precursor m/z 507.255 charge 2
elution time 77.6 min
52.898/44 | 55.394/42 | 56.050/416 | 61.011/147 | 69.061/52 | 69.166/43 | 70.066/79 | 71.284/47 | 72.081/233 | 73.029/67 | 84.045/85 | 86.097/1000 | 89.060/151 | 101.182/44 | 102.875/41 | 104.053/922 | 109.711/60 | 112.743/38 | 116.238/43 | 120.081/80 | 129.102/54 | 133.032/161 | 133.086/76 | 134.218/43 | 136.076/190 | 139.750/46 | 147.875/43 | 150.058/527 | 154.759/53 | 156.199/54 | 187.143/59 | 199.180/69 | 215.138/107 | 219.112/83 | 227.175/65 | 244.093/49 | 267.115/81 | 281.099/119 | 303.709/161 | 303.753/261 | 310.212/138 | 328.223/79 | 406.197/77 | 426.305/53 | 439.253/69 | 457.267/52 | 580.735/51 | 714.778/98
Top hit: LTLLEYMM
Probability: 90%
Calculated mass: 1012.4973 Da | Bond coverage: 4 of 7 | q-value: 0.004 | Protein: Fe2+ or Zn2+ uptake regulation protein Fur/Zur (Fur) (fur, A0A3F3GZ00) | Protein positions: 21-28 | Order not shown by the fragments: L1-T2, L4-Y6
Fragment matches:
  84.045 E-H2O immonium
  86.097 L/I immonium
  104.053 M immonium
  136.076 Y immonium
  150.058 y1
  187.143 a2
  199.180 int. LL-CO
  215.138 b2
  227.175 int. LL
  281.099 y2
  310.212 b3-H2O
  328.223 b3
  406.197 int. LEY
  457.267 int. TLLE

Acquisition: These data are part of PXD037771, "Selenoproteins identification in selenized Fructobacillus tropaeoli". The sample was prepared from Fructobacillus tropaeoli. Protease for the digest: trypsin. Data were collected with HCD fragmentation on Q Exactive HF.